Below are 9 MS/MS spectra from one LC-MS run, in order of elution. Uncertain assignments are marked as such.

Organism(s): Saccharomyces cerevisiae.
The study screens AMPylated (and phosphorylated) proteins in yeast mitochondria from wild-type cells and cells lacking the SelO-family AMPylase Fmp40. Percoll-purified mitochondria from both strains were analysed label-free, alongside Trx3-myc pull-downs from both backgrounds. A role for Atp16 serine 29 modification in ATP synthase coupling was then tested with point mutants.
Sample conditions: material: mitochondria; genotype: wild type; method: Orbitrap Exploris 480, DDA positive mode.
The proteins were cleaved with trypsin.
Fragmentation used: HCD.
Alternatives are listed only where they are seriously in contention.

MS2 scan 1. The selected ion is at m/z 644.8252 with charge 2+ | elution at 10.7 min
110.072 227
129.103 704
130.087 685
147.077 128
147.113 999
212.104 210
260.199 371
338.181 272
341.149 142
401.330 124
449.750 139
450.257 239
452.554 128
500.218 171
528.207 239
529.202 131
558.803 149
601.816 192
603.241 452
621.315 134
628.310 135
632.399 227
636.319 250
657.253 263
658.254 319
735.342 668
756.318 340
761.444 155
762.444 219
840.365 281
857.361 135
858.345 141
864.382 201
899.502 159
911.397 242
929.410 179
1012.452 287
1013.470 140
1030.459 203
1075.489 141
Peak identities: 110.072 imm(H), 129.103 y1-H2O, 130.087 y1-NH3, 147.077 a2, 147.113 y1, 260.199 y2, 449.750 y8++, 528.207 b5, 632.399 y6, 636.319 precursor-NH3++, 657.253 b6, 756.318 b7, 761.444 y7, 857.361 b8
Candidates, best first: {"SSTDHEVTATLK": "firm"}

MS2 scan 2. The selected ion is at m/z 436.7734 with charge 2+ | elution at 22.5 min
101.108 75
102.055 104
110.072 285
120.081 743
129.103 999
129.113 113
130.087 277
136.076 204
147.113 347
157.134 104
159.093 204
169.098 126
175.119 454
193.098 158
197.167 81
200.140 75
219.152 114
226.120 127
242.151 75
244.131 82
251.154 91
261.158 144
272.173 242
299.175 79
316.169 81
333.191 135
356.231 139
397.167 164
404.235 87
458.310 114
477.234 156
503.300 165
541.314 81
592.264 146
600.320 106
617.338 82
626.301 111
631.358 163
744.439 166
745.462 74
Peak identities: 101.108 a1, 129.103 y1-H2O, 130.087 y1-NH3, 147.113 y1, 159.093 imm(W), 299.175 QVA internal, 316.169 y2-NH3, 333.191 y2, 404.235 y3, 503.300 y4, 631.358 y5, 744.439 y6
Candidates, best first: {"KLQVAWK": "firm"}

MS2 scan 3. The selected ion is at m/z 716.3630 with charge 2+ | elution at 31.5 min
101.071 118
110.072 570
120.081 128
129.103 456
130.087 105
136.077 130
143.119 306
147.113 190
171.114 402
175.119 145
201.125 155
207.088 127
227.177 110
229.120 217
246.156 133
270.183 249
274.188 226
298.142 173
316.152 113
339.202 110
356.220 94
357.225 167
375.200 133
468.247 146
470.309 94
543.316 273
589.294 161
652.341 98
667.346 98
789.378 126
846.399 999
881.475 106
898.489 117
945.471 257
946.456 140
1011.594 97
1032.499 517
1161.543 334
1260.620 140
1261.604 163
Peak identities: 101.071 imm(Q), 129.103 y1-H2O, 130.087 y1-NH3, 147.113 y1, 201.125 y2-NH3, 543.316 y5, 881.475 y8-NH3, 898.489 y8, 1011.594 y9
Candidates, best first: {"GTDM[Oxidation]IQNLPVEAK": "good"}

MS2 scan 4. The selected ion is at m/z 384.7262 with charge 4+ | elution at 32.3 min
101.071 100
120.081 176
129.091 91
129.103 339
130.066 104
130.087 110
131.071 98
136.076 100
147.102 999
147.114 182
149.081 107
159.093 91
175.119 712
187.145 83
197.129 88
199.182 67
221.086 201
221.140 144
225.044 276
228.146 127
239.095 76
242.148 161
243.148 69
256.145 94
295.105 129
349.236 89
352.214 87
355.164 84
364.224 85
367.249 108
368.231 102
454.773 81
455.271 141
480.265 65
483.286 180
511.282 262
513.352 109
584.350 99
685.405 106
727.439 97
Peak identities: 101.071 imm(Q), 159.093 imm(W), 175.119 y1, 228.146 b2, 256.145 b4++, 367.249 y3-H2O, 368.231 y3-NH3, 454.773 y8-H2O++, 455.271 y8-NH3++, 483.286 a4, 511.282 b4, 513.352 y4, 685.405 y6
Candidates, best first: {"RAPWVQLGDKPIR": "good"}

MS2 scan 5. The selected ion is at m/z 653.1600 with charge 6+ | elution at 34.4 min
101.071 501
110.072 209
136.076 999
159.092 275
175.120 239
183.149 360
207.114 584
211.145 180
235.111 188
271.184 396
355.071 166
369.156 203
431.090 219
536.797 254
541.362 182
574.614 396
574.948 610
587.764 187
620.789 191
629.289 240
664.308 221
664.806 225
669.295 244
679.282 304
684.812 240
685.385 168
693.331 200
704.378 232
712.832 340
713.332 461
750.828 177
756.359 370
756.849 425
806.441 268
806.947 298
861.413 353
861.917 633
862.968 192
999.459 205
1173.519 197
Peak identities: 101.071 a1, 110.072 imm(H), 136.076 imm(Y), 175.120 y1, 271.184 y4++, 541.362 y4, 620.789 b11-NH3++, 629.289 b11++, 684.812 b12-NH3++, 685.385 y11++, 693.331 b12++, 806.441 y13++, 806.947 y13++ iso1, 862.968 y14++
Candidates, best first: {"QLQAQHHPDMAQQGSEQSSTLNQAYHTLKDPLRR": "tentative"}

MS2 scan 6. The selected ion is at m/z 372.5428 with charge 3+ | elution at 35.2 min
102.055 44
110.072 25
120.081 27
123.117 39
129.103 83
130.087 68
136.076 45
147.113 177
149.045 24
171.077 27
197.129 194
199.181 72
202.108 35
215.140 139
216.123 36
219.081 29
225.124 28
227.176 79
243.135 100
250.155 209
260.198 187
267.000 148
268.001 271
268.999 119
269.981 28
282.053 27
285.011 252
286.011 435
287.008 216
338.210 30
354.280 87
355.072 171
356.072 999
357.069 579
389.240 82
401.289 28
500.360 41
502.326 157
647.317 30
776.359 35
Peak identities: 102.055 imm(E), 110.072 imm(H), 120.081 imm(F), 129.103 y1-H2O, 130.087 y1-NH3, 147.113 y1, 199.181 a2, 216.123 y3++, 227.176 b2, 647.317 y5, 776.359 y6
Candidates, best first: {"ILLETDFHK": "good"}

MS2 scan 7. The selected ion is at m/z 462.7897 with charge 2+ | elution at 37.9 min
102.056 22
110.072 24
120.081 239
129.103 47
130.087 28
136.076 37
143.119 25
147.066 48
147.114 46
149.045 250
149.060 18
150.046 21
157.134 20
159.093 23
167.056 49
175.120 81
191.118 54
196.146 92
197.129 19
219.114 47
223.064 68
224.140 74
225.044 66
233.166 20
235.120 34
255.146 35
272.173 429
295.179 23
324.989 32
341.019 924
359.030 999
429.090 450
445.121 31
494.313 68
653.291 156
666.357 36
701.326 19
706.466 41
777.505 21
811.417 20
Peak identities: 110.072 imm(H), 120.081 imm(F), 129.103 y1-H2O, 130.087 y1-NH3, 147.114 y1, 191.118 a2, 219.114 b2, 494.313 y4, 706.466 y6, 777.505 y7
Candidates, best first: {"FAVLPHLK": "good"}

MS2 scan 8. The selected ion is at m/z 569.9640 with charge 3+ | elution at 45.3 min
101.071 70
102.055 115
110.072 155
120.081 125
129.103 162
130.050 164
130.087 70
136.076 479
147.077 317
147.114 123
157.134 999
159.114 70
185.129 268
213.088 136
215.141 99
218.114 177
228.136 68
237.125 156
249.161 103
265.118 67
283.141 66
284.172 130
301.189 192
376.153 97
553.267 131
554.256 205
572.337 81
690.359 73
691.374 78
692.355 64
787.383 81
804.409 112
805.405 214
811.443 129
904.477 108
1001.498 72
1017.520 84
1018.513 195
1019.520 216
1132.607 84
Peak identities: 102.055 imm(E), 110.072 imm(H), 120.081 imm(F), 129.103 y1-H2O, 130.087 y1-NH3, 136.076 imm(Y), 147.114 y1, 157.134 a2, 185.129 b2, 228.136 IN internal, 237.125 TY-CO internal, 265.118 TY internal, 284.172 y2, 690.359 y6, 691.374 b6, 787.383 b7-H2O, 804.409 y7, 805.405 b7, 904.477 b8, 1001.498 b9-NH3, 1017.520 y9, 1018.513 b9, 1019.520 b9 iso1
Candidates, best first: {"AIETYINVNTSFAHK": "firm"}

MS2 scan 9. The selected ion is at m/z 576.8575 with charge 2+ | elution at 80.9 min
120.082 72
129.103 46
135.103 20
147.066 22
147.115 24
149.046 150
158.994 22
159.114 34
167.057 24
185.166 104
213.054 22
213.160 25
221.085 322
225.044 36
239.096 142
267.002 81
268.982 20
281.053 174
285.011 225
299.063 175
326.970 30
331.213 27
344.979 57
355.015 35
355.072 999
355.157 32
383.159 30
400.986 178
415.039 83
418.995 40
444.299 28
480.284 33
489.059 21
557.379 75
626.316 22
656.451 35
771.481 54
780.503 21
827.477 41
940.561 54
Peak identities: 120.082 imm(F), 129.103 y1-H2O, 147.115 y1, 185.166 a2, 213.160 b2, 480.284 y4, 827.477 y7, 940.561 y8
Candidates, best first: {"VILSFIGYLK": "good"}